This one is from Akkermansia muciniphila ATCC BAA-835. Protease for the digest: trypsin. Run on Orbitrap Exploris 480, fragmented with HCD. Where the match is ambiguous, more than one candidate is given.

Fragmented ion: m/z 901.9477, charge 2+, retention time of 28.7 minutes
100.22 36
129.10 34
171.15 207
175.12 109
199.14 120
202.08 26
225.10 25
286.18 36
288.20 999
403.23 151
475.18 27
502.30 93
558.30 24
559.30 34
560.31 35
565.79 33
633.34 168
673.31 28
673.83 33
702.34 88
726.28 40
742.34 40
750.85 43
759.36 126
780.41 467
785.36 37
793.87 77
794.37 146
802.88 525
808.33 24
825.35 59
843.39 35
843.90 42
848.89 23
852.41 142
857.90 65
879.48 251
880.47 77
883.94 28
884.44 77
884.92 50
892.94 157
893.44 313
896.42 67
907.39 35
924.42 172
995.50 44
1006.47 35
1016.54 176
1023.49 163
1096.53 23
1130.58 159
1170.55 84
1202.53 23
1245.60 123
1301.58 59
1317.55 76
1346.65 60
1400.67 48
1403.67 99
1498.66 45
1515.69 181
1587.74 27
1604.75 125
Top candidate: VVSNGTDNHVFMVDLR, very strong
Chemical formula: C77H123N23O25S
Share of listed intensity explained: 87%
Bonds covered: 15 of 15
Protein match: Serine hydroxymethyltransferase (glyA, B2UM06)
Residues: 452-467
Protein's organism: Akkermansia muciniphila
Observed mass: 1801.881 Da
Explained peaks: 171.15 = a2 | 175.12 = y1 | 199.14 = b2 | 202.08 = internal-SN | 286.18 = b3 | 288.20 = y2 | 403.23 = y3 | 502.30 = y4 | 565.79 = y9++ | 633.34 = y5 | 673.31 = b7 | 673.83 = y11++ | 702.34 = y12++ | 750.85 = y13-NH3++ | 759.36 = y13++ | 780.41 = y6 | 793.87 = y14-H2O++ | 794.37 = y14-NH3++ | 802.88 = y14++ | 843.90 = y15-NH3++ | 852.41 = y15++ | 879.48 = y7 | 892.94 = p-H2O++ | 893.44 = p-NH3++ | 896.42 = a9 | 907.39 = b9-NH3 | 924.42 = b9 | 995.50 = a10 | 1016.54 = y8 | 1023.49 = b10 | 1130.58 = y9 | 1170.55 = b11 | 1245.60 = y10 | 1301.58 = b12 | 1346.65 = y11 | 1400.67 = b13 | 1403.67 = y12 | 1498.66 = b14-NH3 | 1515.69 = b14 | 1587.74 = y14-NH3 | 1604.75 = y14